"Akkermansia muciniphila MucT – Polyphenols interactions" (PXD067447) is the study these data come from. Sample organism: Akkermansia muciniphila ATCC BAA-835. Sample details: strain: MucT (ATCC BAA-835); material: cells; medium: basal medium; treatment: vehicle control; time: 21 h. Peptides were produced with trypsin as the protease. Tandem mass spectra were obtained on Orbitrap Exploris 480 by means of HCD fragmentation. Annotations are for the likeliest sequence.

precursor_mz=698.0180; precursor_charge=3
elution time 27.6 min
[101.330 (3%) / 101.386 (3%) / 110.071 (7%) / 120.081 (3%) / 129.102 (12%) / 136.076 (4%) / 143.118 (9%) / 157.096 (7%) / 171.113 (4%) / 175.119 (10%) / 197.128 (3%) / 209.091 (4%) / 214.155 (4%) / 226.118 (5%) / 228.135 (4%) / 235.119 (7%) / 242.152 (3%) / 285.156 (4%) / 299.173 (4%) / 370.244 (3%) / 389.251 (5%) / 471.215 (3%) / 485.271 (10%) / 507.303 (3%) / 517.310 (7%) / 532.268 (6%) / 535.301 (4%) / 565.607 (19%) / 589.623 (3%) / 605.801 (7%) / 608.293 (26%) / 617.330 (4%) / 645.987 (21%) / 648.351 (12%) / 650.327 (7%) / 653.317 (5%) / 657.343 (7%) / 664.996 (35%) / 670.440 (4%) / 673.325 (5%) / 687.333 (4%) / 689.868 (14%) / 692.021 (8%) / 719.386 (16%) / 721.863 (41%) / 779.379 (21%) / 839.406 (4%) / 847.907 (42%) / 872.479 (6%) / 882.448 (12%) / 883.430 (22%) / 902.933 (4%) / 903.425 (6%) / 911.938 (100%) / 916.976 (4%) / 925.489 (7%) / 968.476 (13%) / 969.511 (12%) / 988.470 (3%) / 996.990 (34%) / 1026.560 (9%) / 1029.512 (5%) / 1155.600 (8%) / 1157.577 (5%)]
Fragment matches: 175.12: y1 | 389.25: y3 | 517.31: y4 | 648.35: y5 | 719.39: y6 | 882.45: y7 | 1029.51: y8 | 1157.58: y10 | 657.34: y11++ | 721.86: y12++ | 847.91: y14++ | 883.43: y15++ | 911.94: y16++ | 608.29: y16+++ | 968.48: y17++ | 645.99: y17+++ | 996.99: y18++ | 665.00: y18+++ | 157.10: b2 | 535.30: b6 | 650.33: b7 | 532.27: b11++ | 605.80: b12++ | 687.33: b13++ | 902.93: b17++ | 903.43: y16-NH3++ | 988.47: y18-NH3++ | 129.10: a2 | 507.30: a6 | 692.02: parent-H2O+++ | 143.12: internal-GI-CO | 171.11: internal-GI | 228.14: internal-GIG | 242.15: internal-IGA | 299.17: internal-GIGA | 110.07: imm(H) | 120.08: imm(F) | 136.08: imm(Y)
Match: VGIGAHDERGAFYAMQTLR
Reliability: confident
Also possible: none in contention
Formula: C91H142N28O27S; Theoretical neutral mass: 2091.0320 Da; Share of listed intensity explained: 75%; Backbone bonds with an ion: 17 of 18; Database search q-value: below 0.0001; Species: Akkermansia muciniphila